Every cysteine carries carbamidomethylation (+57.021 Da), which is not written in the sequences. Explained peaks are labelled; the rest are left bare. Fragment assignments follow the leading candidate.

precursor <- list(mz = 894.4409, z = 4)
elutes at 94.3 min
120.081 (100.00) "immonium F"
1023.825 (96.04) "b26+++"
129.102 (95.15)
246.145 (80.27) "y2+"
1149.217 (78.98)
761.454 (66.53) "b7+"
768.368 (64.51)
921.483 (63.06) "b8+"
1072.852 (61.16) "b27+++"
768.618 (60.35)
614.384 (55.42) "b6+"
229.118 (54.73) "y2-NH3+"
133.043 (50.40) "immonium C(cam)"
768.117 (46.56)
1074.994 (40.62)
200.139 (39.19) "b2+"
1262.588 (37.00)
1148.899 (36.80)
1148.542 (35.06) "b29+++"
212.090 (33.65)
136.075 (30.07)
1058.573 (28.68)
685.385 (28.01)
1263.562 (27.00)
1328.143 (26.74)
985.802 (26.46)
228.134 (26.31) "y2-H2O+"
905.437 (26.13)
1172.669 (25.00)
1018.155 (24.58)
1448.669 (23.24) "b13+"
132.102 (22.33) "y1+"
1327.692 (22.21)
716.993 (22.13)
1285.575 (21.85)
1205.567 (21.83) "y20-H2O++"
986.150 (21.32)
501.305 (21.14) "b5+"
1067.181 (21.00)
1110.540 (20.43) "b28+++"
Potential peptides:
1. KASLTLFCPEEGDWKNSNLDRHNLQDFINI (90%)
Modifications: only the fixed ones; Calculated monoisotopic mass: 3573.7311 Da; Mass error: +1.0 ppm; Intensity explained: 50%; Bond coverage: 10 of 29; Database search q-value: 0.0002; Protein: Microtubule-associated protein 1B (MAP1B, P46821); Residues: 183-212; Protein's organism: Homo sapiens; Precursor neutral mass: 3573.734 Da; Order not fixed by the main ion series: K1-A2, S3-T5, P9-D13, W14-D26

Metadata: The sample was sourced from Homo sapiens. The sample: material: frontal cortex; clinical group: Alzheimer's disease. For digestion, Lys-N was used. The measurements used Orbitrap Eclipse as the mass spectrometer and HCD for fragmentation.